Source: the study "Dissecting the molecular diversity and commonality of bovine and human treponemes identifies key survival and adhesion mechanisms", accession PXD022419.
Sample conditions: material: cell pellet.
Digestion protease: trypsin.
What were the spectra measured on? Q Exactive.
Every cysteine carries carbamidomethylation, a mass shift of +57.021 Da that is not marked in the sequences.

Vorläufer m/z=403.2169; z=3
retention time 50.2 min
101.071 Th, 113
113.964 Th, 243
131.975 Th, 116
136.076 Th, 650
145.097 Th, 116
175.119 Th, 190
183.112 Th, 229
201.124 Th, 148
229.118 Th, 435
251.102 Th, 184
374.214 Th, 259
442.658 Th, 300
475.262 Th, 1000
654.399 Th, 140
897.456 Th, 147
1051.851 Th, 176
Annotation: 101.07 -> Imm-Q; 136.08 -> Imm-Y; 175.12 -> y1; 201.12 -> a2; 229.12 -> b2; 374.21 -> y3; 475.26 -> y4
Shortlist:
1. EVIDYLTAQR (probable, 90%)
Modifications: none
Molecular formula: C53H86N14O18
Monoisotopic mass: 1206.6245 Da
Matched intensity: 63%
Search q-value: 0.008
Residues whose order the peaks leave open: E1-V2, I3-L6, A8-Q9